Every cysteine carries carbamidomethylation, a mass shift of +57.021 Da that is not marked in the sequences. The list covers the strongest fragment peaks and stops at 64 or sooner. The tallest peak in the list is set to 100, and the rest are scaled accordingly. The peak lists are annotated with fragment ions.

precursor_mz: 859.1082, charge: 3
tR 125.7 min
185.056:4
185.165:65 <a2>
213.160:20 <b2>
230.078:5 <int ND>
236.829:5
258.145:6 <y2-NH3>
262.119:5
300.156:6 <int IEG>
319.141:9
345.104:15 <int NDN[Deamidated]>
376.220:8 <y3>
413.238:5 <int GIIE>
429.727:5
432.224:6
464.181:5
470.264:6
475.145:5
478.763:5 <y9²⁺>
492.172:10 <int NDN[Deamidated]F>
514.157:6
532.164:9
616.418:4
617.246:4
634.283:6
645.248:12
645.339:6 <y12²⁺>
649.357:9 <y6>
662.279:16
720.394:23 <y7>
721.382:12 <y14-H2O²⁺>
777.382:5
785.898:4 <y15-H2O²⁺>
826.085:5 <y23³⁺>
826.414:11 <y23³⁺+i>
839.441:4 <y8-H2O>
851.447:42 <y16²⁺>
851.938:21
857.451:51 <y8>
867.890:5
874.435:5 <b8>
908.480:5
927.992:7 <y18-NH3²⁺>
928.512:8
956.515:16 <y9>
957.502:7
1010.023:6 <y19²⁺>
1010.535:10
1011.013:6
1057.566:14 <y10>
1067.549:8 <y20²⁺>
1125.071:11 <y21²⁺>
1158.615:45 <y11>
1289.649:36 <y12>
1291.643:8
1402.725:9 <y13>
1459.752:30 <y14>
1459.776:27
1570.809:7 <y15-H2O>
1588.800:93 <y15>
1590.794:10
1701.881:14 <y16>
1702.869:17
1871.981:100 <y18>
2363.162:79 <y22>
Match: VINDN[Deamidated]FGIIEGLMTTVHATTATQK (80%); something else (20%)

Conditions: The biological material was derived from Salmonella enterica subsp. enterica serovar Typhimurium str. 14028S. Sample conditions: strain: 14028s (NCTC 12023); genotype: wild type; material: whole cell lysate; treatment: growth temperature 20 °C; medium: LB medium. Protease for the digest: trypsin. Acquired on Q Exactive.